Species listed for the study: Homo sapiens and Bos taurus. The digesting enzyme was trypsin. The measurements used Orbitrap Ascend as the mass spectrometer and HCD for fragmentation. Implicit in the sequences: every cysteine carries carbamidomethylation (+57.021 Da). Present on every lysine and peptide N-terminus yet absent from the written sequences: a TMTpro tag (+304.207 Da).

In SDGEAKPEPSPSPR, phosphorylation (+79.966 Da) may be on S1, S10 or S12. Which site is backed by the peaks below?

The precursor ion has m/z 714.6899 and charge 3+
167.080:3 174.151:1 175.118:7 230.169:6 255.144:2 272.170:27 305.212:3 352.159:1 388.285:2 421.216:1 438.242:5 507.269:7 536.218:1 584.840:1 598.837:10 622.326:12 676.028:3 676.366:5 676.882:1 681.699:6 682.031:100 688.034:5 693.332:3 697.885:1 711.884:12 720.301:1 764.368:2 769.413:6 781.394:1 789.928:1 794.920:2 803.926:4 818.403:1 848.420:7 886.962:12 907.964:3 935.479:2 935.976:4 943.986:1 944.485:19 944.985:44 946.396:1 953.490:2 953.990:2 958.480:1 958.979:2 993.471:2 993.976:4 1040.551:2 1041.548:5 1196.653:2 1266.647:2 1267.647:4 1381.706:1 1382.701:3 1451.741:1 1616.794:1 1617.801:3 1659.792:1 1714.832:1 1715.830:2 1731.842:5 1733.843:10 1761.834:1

Modification site S12, peptide SDGEAKPEPSPS[Phospho]PR. A fit to y4 at 536.218 and b10(2+) at 803.926 is obtained with S12 and not with S10. Checked against b2 at 507.269, b6(2+) at 598.837 and b8(2+) at 711.884: S12 fits, no fit for S1.

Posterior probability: 0.99
Explained peaks: [(175.118, "y1"), (255.144, "y2-NH3"), (272.170, "y2"), (305.212, "tag ion"), (438.242, "y4-H3PO4"), (507.269, "b2"), (536.218, "y4"), (598.837, "b6(2+)"), (622.326, "y6-H3PO4"), (682.031, "prec-H3PO4(3+)"), (693.332, "b4"), (711.884, "b8(2+)"), (720.301, "y6"), (764.368, "b5"), (769.413, "y12-H3PO4(2+)"), (794.920, "b10-H2O(2+)"), (803.926, "b10(2+)"), (818.403, "y12(2+)"), (848.420, "y8-H3PO4"), (886.962, "b12-H3PO4(2+)"), (946.396, "y8")]